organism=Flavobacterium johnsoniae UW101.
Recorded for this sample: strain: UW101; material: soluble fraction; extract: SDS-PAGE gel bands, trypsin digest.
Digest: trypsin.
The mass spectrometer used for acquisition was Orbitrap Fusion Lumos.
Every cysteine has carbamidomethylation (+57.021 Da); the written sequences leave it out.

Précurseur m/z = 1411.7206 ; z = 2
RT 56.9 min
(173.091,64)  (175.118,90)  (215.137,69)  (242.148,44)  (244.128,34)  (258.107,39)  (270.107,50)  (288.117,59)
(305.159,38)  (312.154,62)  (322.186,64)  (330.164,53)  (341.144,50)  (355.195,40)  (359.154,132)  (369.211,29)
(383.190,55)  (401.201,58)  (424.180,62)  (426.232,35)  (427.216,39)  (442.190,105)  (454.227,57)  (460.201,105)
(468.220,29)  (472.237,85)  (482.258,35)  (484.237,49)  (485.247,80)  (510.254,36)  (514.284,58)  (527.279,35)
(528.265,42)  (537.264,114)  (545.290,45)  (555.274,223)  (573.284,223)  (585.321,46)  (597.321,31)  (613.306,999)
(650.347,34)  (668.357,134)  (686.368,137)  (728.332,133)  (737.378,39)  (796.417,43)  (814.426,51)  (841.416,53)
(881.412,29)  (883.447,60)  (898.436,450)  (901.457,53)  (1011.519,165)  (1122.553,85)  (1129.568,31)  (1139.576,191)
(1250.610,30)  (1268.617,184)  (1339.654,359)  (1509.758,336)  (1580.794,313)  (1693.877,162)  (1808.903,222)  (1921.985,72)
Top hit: TAADTLLQSIDLAVAAEQIGLDGAYFR
Conf.: 99%
Alternatives: none close
Molecular formula: C125H200N32O42 | Precursor error: -8.2 ppm | Explained intensity: 87% | Backbone bonds with an ion: 23 of 26 | Measured neutral mass: 2821.427 Da
Fragment ions:
(173.091,64)(b2)  (175.118,90)(y1)  (215.137,69)(internal TL)  (242.148,44)(internal LQ)  (244.128,34)(b3)  (258.107,39)(internal EQ)  (270.107,50)(internal ADT-H2O)  (288.117,59)(internal ADT)
(305.159,38)(y2-NH3)  (312.154,62)(internal DTL-H2O)  (322.186,64)(y2)  (330.164,53)(internal DTL)  (341.144,50)(b4-H2O)  (355.195,40)(?)  (359.154,132)(b4)  (369.211,29)(?)
(383.190,55)(?)  (401.201,58)(internal ADTL)  (424.180,62)(?)  (426.232,35)(?)  (427.216,39)(?)  (442.190,105)(b5-H2O)  (454.227,57)(?)  (460.201,105)(b5)
(468.220,29)(y3-NH3)  (472.237,85)(?)  (482.258,35)(?)  (484.237,49)(?)  (485.247,80)(y3)  (510.254,36)(?)  (514.284,58)(?)  (527.279,35)(?)
(528.265,42)(?)  (537.264,114)(?)  (545.290,45)(a6)  (555.274,223)(b6-H2O)  (573.284,223)(b6)  (585.321,46)(?)  (597.321,31)(?)  (613.306,999)(y5)
(650.347,34)(?)  (668.357,134)(b7-H2O)  (686.368,137)(b7)  (728.332,133)(y6)  (737.378,39)(?)  (796.417,43)(b8-H2O)  (814.426,51)(b8)  (841.416,53)(y7)
(881.412,29)(y8-NH3)  (883.447,60)(b9-H2O)  (898.436,450)(y8)  (901.457,53)(b9)  (1011.519,165)(y9)  (1122.553,85)(y10-NH3)  (1129.568,31)(b11)  (1139.576,191)(y10)
(1250.610,30)(y11-H2O)  (1268.617,184)(y11)  (1339.654,359)(y12)  (1509.758,336)(y14)  (1580.794,313)(y15)  (1693.877,162)(y16)  (1808.903,222)(y17)  (1921.985,72)(y18)